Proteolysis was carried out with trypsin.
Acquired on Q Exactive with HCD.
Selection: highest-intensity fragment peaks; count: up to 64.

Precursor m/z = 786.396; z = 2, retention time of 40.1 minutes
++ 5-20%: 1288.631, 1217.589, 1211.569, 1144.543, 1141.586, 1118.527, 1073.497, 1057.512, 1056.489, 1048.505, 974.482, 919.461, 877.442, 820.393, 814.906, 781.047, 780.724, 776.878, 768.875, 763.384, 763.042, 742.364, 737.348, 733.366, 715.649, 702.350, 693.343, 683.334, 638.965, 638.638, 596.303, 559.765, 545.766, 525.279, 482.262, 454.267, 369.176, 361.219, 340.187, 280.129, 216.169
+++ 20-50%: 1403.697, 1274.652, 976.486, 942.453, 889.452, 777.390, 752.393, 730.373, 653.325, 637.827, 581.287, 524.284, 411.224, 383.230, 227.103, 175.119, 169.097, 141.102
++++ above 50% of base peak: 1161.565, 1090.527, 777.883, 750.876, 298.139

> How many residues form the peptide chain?
It has 14 residues.

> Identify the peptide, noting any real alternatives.
APEIANSHVEYSVR
Match confidence: 0.99

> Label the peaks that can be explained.
141.102 → a2
169.097 → b2
175.119 → y1
227.103 → int. PE
280.129 → b3-H2O
298.139 → b3
340.187 → int. PEI
361.219 → y3
383.230 → a4
411.224 → b4
454.267 → a5
482.262 → b5
524.284 → y4
545.766 → y9 2+
581.287 → y10 2+
596.303 → b6
637.827 → y11 2+
653.325 → y5
683.334 → b7
693.343 → y12-H2O 2+
702.350 → y12 2+
742.364 → y13-NH3 2+
750.876 → y13 2+
752.393 → y6
777.390 → parent-H2O 2+
777.883 → parent-NH3 2+
820.393 → b8
889.452 → y7
919.461 → b9
976.486 → y8
1048.505 → b10
1073.497 → y9-NH3
1090.527 → y9
1144.543 → y10-NH3
1161.565 → y10
1211.569 → b11
1274.652 → y11
1403.697 → y12

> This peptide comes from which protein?
Haptoglobin (HP, Q2TBU0), residues 33 to 46.

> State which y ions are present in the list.
y1, y3, y4, y5, y6, y7, y8, y9, y10, y11, y12 and y13.

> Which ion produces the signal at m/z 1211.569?
The m/z 1211.569 peak is b11, meaning the first 11 residues (APEIANSHVEY), charge 1+.